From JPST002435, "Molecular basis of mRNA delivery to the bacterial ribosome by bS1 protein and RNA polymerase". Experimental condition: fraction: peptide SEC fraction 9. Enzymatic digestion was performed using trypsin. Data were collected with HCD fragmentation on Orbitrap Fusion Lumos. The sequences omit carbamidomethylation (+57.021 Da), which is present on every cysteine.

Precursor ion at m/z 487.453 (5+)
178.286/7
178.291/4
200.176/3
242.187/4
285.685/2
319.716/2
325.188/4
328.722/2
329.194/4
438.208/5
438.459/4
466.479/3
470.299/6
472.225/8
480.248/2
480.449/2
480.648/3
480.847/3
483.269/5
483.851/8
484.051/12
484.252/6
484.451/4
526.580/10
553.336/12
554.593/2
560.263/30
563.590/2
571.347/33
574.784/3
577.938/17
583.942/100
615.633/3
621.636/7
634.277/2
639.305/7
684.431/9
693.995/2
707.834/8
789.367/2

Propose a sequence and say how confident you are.
KILDTLATYHEQHRDEPGPGR
Confidence in the match: near certain

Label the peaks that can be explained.
ion	m/z
b2	242.187
y3	329.194
b4	470.299
y12(3+)	472.225
y5	483.269
precursor-H2O(5+)	483.851
precursor-NH3(5+)	484.051
precursor-NH3(5+) M+1	484.252
precursor-NH3(5+) M+2	484.451
y13(3+)	526.580
b5-H2O	553.336
y14(3+)	560.263
b5	571.347
y10(2+)	574.784
y15(3+)	583.942
y16(3+)	621.636
y11(2+)	639.305
b6	684.431
y12(2+)	707.834
y13(2+)	789.367

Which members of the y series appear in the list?
y3, y5, y10, y11, y12, y13, y14, y15 and y16.